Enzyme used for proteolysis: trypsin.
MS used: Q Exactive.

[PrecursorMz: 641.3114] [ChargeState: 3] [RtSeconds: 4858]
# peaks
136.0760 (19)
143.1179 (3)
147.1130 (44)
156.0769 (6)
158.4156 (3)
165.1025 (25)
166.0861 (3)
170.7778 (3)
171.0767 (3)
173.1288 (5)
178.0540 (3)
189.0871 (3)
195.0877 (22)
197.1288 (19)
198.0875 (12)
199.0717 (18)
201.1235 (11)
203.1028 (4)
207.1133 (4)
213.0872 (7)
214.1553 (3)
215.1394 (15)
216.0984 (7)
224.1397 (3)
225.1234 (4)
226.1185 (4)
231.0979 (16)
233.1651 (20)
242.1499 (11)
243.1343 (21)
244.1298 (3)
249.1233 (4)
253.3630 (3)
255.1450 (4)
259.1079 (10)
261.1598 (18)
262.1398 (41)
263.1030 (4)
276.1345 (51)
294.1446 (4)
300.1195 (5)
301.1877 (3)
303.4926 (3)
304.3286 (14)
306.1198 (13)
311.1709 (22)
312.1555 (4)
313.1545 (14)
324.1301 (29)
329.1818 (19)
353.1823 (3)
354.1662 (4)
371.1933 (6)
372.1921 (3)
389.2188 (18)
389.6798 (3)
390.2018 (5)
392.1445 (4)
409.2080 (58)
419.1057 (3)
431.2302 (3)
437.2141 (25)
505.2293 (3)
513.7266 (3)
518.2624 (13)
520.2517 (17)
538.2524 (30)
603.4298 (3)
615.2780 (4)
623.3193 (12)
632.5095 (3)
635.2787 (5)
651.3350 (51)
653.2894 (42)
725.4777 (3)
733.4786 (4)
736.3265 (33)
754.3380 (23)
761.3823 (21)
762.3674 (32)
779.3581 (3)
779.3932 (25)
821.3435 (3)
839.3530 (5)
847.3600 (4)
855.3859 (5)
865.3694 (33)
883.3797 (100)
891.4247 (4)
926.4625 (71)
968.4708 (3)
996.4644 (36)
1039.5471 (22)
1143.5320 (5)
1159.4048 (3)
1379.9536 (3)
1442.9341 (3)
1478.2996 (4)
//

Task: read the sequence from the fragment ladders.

A neutral mass of 1920.912 Da follows from the precursor at m/z 641.3114 with charge 3+.

Series: y; read from: C-terminus; start: water plus a proton (19.018):
y1 147.1130: +128.0952 = K
y2 262.1398: +115.0268 = D
y3 409.2080: +147.0682 = F
y5 651.3350: +242.1270 = a gap that could be E + L/I, or K + N
y6 779.3932: +128.0582 = Q
y7 926.4625: +147.0693 = F
y8 1039.5471: +113.0846 = L/I
Delta (MH+ - last y): 882.37 = residues left unassigned

Here is the b series, read from the N-terminus and starting from a proton (1.007):
b2 195.0877: +194.0804 = a gap that could be G + H
b3 324.1301: +129.0424 = E
b4 437.2141: +113.0840 = L/I
b6 653.2894: +216.0753 = a gap that could be D + T, or E + S
b7 754.3380: +101.0486 = T
b8 883.3797: +129.0417 = E
b9 996.4644: +113.0847 = L/I
b10 1143.5320: +147.0676 = F

Partial sequence: {194.0804}EL{216.0753}TELFQ{242.1270}FDK. Leu and Ile weigh the same, so both are written L.

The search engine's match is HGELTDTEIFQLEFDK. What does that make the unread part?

- HG: calculated 194.080, observed 194.0804
- TD: calculated 216.075, observed 216.0753
- LE: calculated 242.127, observed 242.1270
The whole peptide comes to 1920.911 Da, against 1920.912 measured.

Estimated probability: 99%
Fragment assignments: 883.3797 = b8, 926.4625 = y7, 409.2080 = y3, 651.3350 = y5, 276.1345 = internal FQ, 147.1130 = y1, 653.2894 = b6, 262.1398 = y2, 996.4644 = b9, 865.3694 = b8-H2O, 736.3265 = b7-H2O, 762.3674 = y6-NH3, 324.1301 = b3, 437.2141 = b4, 779.3932 = y6, 754.3380 = b7, 1039.5471 = y8, 195.0877 = b2, 243.1343 = internal EL, 761.3823 = y6-H2O, 233.1651 = internal IF-CO, 197.1288 = internal LT-H2O, 261.1598 = internal IF, 389.2188 = internal IFQ, 520.2517 = b5-H2O, 231.0979 = internal TE, 215.1394 = internal LT, 306.1198 = b3-H2O, 518.2624 = internal EIFQ, 242.1499 = internal QL, 213.0872 = internal TE-H2O, 371.1933 = internal QLE, 390.2018 = y6++, 635.2787 = b6-H2O, 1143.5320 = b10, 855.3859 = a8, 392.1445 = internal EFD, 203.1028 = internal TE-CO, 225.1234 = internal EL-H2O, 263.1030 = internal FD, 353.1823 = internal QLE-H2O, 505.2293 = internal LEFD, 968.4708 = a9, 244.1298 = y2-H2O, 214.1553 = internal QL-CO